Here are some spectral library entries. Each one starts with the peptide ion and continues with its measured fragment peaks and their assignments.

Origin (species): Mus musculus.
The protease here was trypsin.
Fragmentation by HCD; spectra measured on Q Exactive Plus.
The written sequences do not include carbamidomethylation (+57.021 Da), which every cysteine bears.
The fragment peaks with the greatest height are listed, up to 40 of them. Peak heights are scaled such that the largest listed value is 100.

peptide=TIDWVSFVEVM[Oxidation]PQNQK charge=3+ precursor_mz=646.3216
  {136.08, 17}
  {147.11, 9} y1
  {159.09, 14} immonium W
  {166.09, 10}
  {183.11, 8}
  {185.16, 10}
  {187.14, 74} a2
  {201.12, 16} ID-CO internal
  {207.11, 7} SF-CO internal
  {213.16, 7}
  {215.14, 17} b2
  {226.12, 7} PQ internal
  {229.12, 14} ID internal
  {235.11, 6} SF internal
  {274.12, 15} DW-CO internal
  {302.11, 24} DW internal
  {307.67, 7} y5^2+
  {330.17, 16} b3
  {340.16, 7} PQN internal
  {372.19, 6} y3-NH3
  {389.21, 16} y3
  {401.18, 6} DWV internal
  {468.22, 8} PQNQ internal
  {470.20, 7}
  {516.24, 6} b4
  {517.27, 7} y4
  {587.34, 22}
  {597.30, 14} b5-H2O
  {614.32, 100} y5
  {697.36, 11} y6-CH4SO
  {734.42, 9}
  {761.36, 24} y6
  {796.44, 8}
  {803.47, 7}
  {831.40, 8} b7-H2O
  {835.46, 8}
  {860.43, 11} y7
  {925.48, 9} y8-CH4SO
  {989.47, 13} y8
  {998.51, 8}
Estimated confidence: very high